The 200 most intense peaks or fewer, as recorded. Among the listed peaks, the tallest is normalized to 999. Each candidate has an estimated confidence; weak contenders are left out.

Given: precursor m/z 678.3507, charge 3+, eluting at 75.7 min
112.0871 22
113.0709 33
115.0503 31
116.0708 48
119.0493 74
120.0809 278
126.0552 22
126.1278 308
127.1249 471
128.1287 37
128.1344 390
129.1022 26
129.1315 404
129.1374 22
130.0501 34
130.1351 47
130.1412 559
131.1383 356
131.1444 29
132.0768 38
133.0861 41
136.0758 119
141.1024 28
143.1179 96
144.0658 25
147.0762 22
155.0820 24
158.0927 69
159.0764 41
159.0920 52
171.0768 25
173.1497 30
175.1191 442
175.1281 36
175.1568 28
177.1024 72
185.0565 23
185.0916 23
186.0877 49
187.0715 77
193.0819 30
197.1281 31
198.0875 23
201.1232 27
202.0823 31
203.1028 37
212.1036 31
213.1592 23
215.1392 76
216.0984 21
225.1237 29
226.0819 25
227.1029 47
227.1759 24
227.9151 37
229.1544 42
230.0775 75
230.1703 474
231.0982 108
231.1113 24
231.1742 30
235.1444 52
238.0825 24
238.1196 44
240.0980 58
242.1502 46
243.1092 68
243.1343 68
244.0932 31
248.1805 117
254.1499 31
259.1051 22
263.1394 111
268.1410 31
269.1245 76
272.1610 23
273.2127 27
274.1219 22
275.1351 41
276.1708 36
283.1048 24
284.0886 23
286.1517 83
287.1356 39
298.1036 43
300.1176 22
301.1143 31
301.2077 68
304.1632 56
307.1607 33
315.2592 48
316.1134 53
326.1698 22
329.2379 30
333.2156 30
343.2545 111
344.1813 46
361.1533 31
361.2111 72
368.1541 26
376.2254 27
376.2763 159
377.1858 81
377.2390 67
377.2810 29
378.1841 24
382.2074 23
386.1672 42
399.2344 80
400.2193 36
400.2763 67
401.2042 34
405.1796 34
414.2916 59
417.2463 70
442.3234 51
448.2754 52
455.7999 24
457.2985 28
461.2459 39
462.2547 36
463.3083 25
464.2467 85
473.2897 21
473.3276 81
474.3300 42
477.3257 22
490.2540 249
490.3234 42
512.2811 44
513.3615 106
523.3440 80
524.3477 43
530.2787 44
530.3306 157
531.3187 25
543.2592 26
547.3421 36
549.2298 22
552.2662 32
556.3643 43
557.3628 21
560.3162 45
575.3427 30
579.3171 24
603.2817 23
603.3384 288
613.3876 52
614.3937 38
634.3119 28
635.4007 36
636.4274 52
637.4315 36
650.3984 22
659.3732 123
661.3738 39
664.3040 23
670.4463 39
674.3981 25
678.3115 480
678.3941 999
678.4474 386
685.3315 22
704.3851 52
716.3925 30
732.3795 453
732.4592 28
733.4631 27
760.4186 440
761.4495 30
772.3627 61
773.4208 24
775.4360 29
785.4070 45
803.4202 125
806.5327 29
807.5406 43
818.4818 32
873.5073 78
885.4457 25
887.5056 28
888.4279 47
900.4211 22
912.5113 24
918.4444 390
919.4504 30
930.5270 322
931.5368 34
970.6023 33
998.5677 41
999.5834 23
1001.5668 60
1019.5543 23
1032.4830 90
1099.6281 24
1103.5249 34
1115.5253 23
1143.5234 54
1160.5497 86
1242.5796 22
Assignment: (+229.16)-MELEADNAGITEILER
Certainty: 99%
Next best: nothing close
Formula: C83[13C]4H146N21[15N]O31S
Calculated mass: 2032.0350 Da
Precursor error: -2.3 ppm
Share of listed intensity explained: 53%
Bonds covered: 15 of 15
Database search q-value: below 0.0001
Protein match: Inhibitor of growth protein 3 (ING3, Q9NXR8)
Protein positions: 106-121
Protein's organism: Homo sapiens
Neutral mass: 2032.030 Da
Order not shown by the fragments: none
Ions assigned:
112.0871,imm R-NH3
126.1278,tag reporter
127.1249,tag reporter
128.1287,tag reporter
128.1344,tag reporter
129.1315,tag reporter
129.1374,tag reporter
130.1351,tag reporter
130.1412,tag reporter
131.1383,tag reporter
131.1444,tag reporter
158.0927,y1-NH3+
159.0764,int. AD-CO
175.1191,y1+
186.0877,int. NA
187.0715,int. AD
197.1281,int. IT-H2O
202.0823,int. DN-CO
203.1028,int. TE-CO
215.1392,int. IT
225.1237,int. EL-H2O
227.1759,int. IL
230.0775,int. DN
230.1703,cleaved tag
231.0982,int. TE
231.1742,cleaved tag M+1
242.1502,int. AGI
243.1092,int. NAG
243.1343,int. EL
254.1499,int. GIT-H2O
272.1610,int. GIT
286.1517,y2-H2O+
287.1356,y2-NH3+
298.1036,int. EAD-H2O
301.1143,int. ADN
304.1632,y2+
316.1134,int. EAD
326.1698,int. ITE-H2O
333.2156,a1+
344.1813,int. ITE
361.2111,b1+
399.2344,y3-H2O+
400.2193,y3-NH3+
401.2042,int. GITE
417.2463,y3+
490.2540,b2+
530.3306,y4+
575.3427,a3+
603.3384,b3+
659.3732,y5+
704.3851,a4+
732.3795,b4+
760.4186,y6+
785.4070,b5-H2O+
803.4202,b5+
873.5073,y7+
912.5113,y8-H2O+
918.4444,b6+
919.4504,b6+ M+1
930.5270,y8+
931.5368,y8+ M+1
1001.5668,y9+
1032.4830,b7+
1103.5249,b8+
1143.5234,b9-NH3+
1160.5497,b9+

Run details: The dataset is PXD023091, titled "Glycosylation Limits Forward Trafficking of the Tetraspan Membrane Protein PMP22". Organism of origin: Homo sapiens. The sample: strain: HEK293; material: cell lysate; treatment: anti-myc co-immunoprecipitation (PMP22 bait); extract: anti-myc immunoprecipitate; method: TMT 6-plex, MudPIT LC-MS/MS. Enzyme used for proteolysis: trypsin. Fragmentation by HCD.